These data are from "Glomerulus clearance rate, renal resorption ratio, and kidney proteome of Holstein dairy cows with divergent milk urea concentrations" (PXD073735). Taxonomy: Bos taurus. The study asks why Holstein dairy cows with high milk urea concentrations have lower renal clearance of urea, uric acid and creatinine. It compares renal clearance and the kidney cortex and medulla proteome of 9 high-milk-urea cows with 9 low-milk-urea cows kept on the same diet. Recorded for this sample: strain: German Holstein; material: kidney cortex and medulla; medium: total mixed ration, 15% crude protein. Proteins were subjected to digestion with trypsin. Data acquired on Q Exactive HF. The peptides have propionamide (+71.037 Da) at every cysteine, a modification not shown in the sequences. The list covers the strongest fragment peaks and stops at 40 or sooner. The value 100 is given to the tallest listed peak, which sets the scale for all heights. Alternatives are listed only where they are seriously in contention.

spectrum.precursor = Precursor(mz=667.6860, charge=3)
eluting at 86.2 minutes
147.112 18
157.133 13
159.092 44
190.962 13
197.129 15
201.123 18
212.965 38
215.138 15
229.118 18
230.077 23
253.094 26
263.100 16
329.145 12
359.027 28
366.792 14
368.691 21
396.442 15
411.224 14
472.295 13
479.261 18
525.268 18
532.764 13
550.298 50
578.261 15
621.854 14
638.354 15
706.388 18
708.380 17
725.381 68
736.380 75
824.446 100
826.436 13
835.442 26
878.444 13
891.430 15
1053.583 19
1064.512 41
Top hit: HDIIAWVNDIVSLNYTK (confident)
Mods: none | Elemental formula: C92H141N23O27 | Mass error: -0.3 ppm | Explained intensity: 69% | Bonds covered: 12 of 16 | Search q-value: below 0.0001 | Neutral mass: 2000.036 Da | Residues whose order the peaks leave open: H1-D2, N8-D9, Y15-T16
Annotation:
y1 147.112
immonium W 159.092
internal-SL 201.123
internal-DI 229.118
internal-ND 230.077
b2 253.094
internal-VND 329.145
b6^2+ 368.691
y3 411.224
b4 479.261
y4 525.268
b9^2+ 532.764
b5 550.298
y5 638.354
a6 708.380
y6 725.381
b6 736.380
y7 824.446
b7 835.442
b9 1064.512